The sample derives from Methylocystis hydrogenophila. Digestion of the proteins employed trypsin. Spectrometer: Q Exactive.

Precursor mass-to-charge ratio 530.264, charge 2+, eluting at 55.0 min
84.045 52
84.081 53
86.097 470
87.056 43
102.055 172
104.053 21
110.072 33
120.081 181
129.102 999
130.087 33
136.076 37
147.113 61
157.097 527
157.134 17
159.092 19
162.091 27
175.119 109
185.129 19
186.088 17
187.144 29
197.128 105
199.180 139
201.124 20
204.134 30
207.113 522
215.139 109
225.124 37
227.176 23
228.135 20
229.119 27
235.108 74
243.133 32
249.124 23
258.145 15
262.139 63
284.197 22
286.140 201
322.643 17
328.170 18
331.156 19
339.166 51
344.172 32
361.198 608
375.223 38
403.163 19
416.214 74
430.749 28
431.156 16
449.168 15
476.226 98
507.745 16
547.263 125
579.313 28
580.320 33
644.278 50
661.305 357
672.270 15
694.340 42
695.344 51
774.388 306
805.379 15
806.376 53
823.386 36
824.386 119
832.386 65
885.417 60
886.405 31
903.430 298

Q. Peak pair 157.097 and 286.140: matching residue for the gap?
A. The observed gap, 129.043, agrees with the residue mass of glutamate (E), 129.043.

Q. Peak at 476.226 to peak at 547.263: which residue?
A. The gap comes to 71.037. The residue that fits is alanine (A), residue mass 71.037.

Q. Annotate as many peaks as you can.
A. E-H2O immonium (84.045); L/I immonium (86.097); N immonium (87.056); E immonium (102.055); a2 (129.102); b2 (157.097); W immonium (159.092); y1 (175.119); int(NA) (186.088); int(VE-CO) (201.124); int(EL-CO) (215.139); int(EL-H2O) (225.124); int(LN) (228.135); int(VE) (229.119); int(EL) (243.133); a3 (258.145); b3 (286.140); y5-NH3²⁺ (322.643); y5²⁺ (331.156); y2-NH3 (344.172); y2 (361.198); y3 (476.226); y4 (547.263); y5-NH3 (644.278); y5 (661.305); y6 (774.388); b8 (885.417); y7-NH3 (886.405); y7 (903.430)

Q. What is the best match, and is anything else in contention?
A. GVELNADWR
Reliability: high

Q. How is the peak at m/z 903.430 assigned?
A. m/z: 903.430 | Ion: y7 | Description: the last 7 residues (ELNADWR), charge 1+